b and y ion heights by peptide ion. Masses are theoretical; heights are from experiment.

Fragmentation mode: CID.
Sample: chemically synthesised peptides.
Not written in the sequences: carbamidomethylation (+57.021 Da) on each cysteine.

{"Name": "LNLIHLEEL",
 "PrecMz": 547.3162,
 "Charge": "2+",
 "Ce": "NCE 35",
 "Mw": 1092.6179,
 "mz": [228.134, 261.145, 296.184, 341.218, 352.726, 377.211, 390.187, 417.248, 433.753, 454.302, 481.769, 490.774, 503.271, 591.361, 640.330, 704.445, 753.414, 833.488, 866.498, 962.531, 980.541],
 "intensity": [463, 194, 22, 325, 5, 1, 50, 89, 40, 128, 941, 93, 149, 198, 400, 190, 410, 999, 653, 880, 126],
 "assignment": ["b_2", "y_2", "b_5²⁺", "b_3", "b_6²⁺", "y_6²⁺", "y_3", "b_7²⁺", "y_7²⁺", "b_4", "b_8²⁺", "y_8²⁺", "y_4", "b_5", "y_5", "b_6", "y_6", "b_7", "y_7", "b_8", "y_8"]}

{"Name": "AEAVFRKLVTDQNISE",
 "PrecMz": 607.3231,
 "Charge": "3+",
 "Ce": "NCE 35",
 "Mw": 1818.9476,
 "mz": [201.087, 235.092, 272.124, 337.685, 348.177, 371.193, 401.732, 458.274, 462.219, 507.808, 518.261, 590.278, 615.846, 651.854, 674.362, 679.875, 705.305, 725.388, 736.896, 774.923, 802.457, 806.353, 810.441, 836.954, 874.963, 905.421, 915.541, 1014.609, 1018.505, 1115.657, 1146.600, 1230.684, 1302.701],
 "intensity": [19, 382, 12, 1, 15, 14, 2, 20, 11, 42, 13, 29, 36, 8, 10, 35, 17, 24, 243, 29, 19, 23, 103, 999, 4, 5, 5, 6, 1, 2, 1, 4, 3],
 "assignment": ["b_2", "y_2", "b_3", "b_6²⁺", "y_3", "b_4", "b_7²⁺", "b_8²⁺", "y_4", "b_9²⁺", "b_5", "y_5", "b_11²⁺", "y_11²⁺", "b_6", "b_12²⁺", "y_6", "y_12²⁺", "b_13²⁺", "y_13²⁺", "b_7", "y_7", "y_14²⁺", "b_15²⁺", "y_15²⁺", "y_8", "b_8", "b_9", "y_9", "b_10", "y_10", "b_11", "y_11"]}

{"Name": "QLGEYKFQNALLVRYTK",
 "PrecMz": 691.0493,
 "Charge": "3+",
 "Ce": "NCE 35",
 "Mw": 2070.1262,
 "mz": [242.150, 248.160, 284.166, 299.171, 333.700, 360.190, 390.242, 411.224, 428.214, 446.784, 482.303, 539.324, 567.325, 590.293, 591.277, 603.354, 666.393, 676.888, 703.377, 719.372, 740.935, 779.477, 822.467, 866.441, 886.988, 892.561, 912.494, 915.499, 963.018, 963.599, 972.041, 994.499, 1077.641, 1108.542, 1179.579, 1205.700, 1292.663, 1352.769],
 "intensity": [16, 7, 4, 11, 19, 6, 40, 91, 14, 52, 37, 50, 108, 52, 37, 39, 246, 121, 24, 8, 150, 362, 522, 22, 32, 208, 48, 999, 96, 250, 75, 15, 49, 3, 4, 7, 1, 3],
 "assignment": ["b_2", "y_2", "y_4²⁺", "b_3", "y_5²⁺", "b_6²⁺", "y_6²⁺", "y_3", "b_4", "y_7²⁺", "y_8²⁺", "y_9²⁺", "y_4", "b_10²⁺", "b_5", "y_10²⁺", "y_5", "y_11²⁺", "b_12²⁺", "b_6", "y_12²⁺", "y_6", "y_13²⁺", "b_7", "y_14²⁺", "y_7", "b_15²⁺", "y_15²⁺", "b_16²⁺", "y_8", "y_16²⁺", "b_8", "y_9", "b_9", "b_10", "y_10", "b_11", "y_11"]}

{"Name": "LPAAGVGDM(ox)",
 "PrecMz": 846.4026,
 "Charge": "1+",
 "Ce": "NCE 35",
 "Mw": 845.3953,
 "mz": [281.080, 282.181, 338.102, 353.218, 410.240, 437.170, 494.192, 509.308, 565.229, 566.330, 636.266, 681.357, 733.319],
 "intensity": [42, 22, 141, 61, 118, 135, 323, 704, 409, 135, 154, 999, 323],
 "assignment": ["y_2", "b_3", "y_3", "b_4", "b_5", "y_4", "y_5", "b_6", "y_6", "b_7", "y_7", "b_8", "y_8"]}

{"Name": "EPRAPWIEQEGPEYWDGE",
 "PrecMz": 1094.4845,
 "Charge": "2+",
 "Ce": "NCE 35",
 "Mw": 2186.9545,
 "mz": [320.109, 383.204, 454.241, 506.188, 551.294, 554.283, 647.315, 669.251, 695.841, 737.373, 760.362, 798.294, 841.894, 850.457, 895.347, 934.934, 952.368, 979.500, 981.437, 1020.958, 1081.411, 1107.558, 1209.469, 1236.601, 1293.622, 1338.512, 1390.675, 1451.596, 1519.718, 1637.675, 1682.781, 1734.728, 1805.765, 1868.860, 1961.866],
 "intensity": [25, 23, 41, 415, 20, 98, 13, 295, 7, 118, 28, 26, 50, 295, 464, 420, 999, 238, 149, 162, 107, 141, 364, 373, 151, 437, 29, 236, 148, 15, 146, 109, 40, 29, 2],
 "assignment": ["y_3", "b_3", "b_4", "y_4", "b_5", "b_9²⁺", "b_11²⁺", "y_5", "b_12²⁺", "b_6", "b_13²⁺", "y_6", "b_14²⁺", "b_7", "y_7", "b_15²⁺", "y_8", "b_8", "y_16²⁺", "b_17²⁺", "y_9", "b_9", "y_10", "b_10", "b_11", "y_11", "b_12", "y_12", "b_13", "y_13", "b_14", "y_14", "y_15", "b_15", "y_16"]}

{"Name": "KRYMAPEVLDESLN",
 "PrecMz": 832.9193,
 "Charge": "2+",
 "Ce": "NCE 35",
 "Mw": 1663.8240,
 "mz": [246.145, 285.203, 333.177, 448.267, 462.219, 488.258, 577.246, 579.307, 602.313, 650.344, 666.834, 690.330, 710.350, 747.397, 766.893, 768.872, 789.399, 876.440, 918.441, 975.508, 1015.494, 1086.531, 1088.592, 1203.619, 1217.572, 1332.662, 1380.635, 1419.694, 1532.778, 1536.736],
 "intensity": [8, 25, 25, 23, 74, 37, 71, 119, 274, 521, 367, 113, 409, 144, 999, 160, 322, 185, 36, 413, 297, 69, 357, 428, 19, 126, 24, 40, 3, 42],
 "assignment": ["y_2", "b_2", "y_3", "b_3", "y_4", "b_8²⁺", "y_5", "b_4", "b_10²⁺", "b_5", "b_11²⁺", "y_6", "b_12²⁺", "b_6", "b_13²⁺", "y_13²⁺", "y_7", "b_7", "y_8", "b_8", "y_9", "y_10", "b_9", "b_10", "y_11", "b_11", "y_12", "b_12", "b_13", "y_13"]}

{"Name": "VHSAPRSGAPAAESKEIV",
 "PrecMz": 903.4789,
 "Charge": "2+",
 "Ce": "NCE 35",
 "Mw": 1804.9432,
 "mz": [324.167, 360.213, 395.204, 432.228, 480.754, 488.308, 492.257, 507.777, 516.273, 551.791, 575.340, 579.804, 616.313, 648.358, 659.829, 704.383, 706.381, 723.876, 735.390, 741.899, 775.420, 785.415, 788.397, 792.411, 844.939, 846.457, 853.945, 863.448, 943.509, 960.501, 1014.547, 1031.538, 1071.568, 1102.575, 1158.600, 1231.618, 1314.701, 1318.650, 1411.754, 1446.745, 1482.791, 1569.823, 1575.787, 1688.871, 1706.882],
 "intensity": [21, 1, 17, 1, 1, 22, 3, 3, 2, 10, 56, 1, 51, 18, 54, 12, 14, 154, 12, 13, 16, 94, 637, 26, 999, 37, 106, 210, 61, 5, 9, 66, 9, 94, 6, 190, 2, 37, 76, 14, 38, 49, 1, 1, 1],
 "assignment": ["b_3", "y_3", "b_4", "b_9²⁺", "b_10²⁺", "y_4", "b_5", "y_10²⁺", "b_11²⁺", "b_12²⁺", "y_5", "y_12²⁺", "b_13²⁺", "b_6", "b_14²⁺", "y_6", "y_14²⁺", "b_15²⁺", "b_7", "y_15²⁺", "y_7", "y_16²⁺", "b_16²⁺", "b_8", "b_17²⁺", "y_8", "y_17²⁺", "b_9", "y_9", "b_10", "y_10", "b_11", "y_11", "b_12", "y_12", "b_13", "y_13", "b_14", "y_14", "b_15", "y_15", "y_16", "b_16", "b_17", "y_17"]}